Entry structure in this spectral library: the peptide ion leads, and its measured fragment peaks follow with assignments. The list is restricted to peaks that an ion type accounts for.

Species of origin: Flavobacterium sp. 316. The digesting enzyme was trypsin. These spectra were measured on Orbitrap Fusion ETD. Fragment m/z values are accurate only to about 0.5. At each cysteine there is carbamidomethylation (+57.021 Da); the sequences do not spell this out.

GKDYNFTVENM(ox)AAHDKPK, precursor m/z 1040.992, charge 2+
129.23 (964) y1-H2O
136.17 (177) immonium Y
147.12 (257) y1
186.21 (377) b2
226.22 (431) y2-H2O
244.23 (1000) y2
283.14 (532) b3-H2O
301.29 (587) b3
372.34 (380) y3
464.28 (266) b4
487.30 (180) y4
1027.50 (351) y9
1255.61 (218) y11
1356.83 (241) y12
1357.69 (215) y12 iso1
P(correct): 0.99

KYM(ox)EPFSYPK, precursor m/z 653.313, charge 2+
120.20 (191) immonium F
129.18 (1000) y1-H2O
136.14 (638) immonium Y
147.15 (379) y1
226.24 (245) y2-H2O
244.19 (934) y2
292.27 (59) b2
407.29 (123) y3
477.35 (78) y4-NH3
494.37 (73) y4
540.29 (50) a4
568.17 (57) b4
644.12 (81) precursor-H2O 2+
738.47 (152) y6
899.46 (58) b7
1014.49 (51) y8
P(correct): 0.99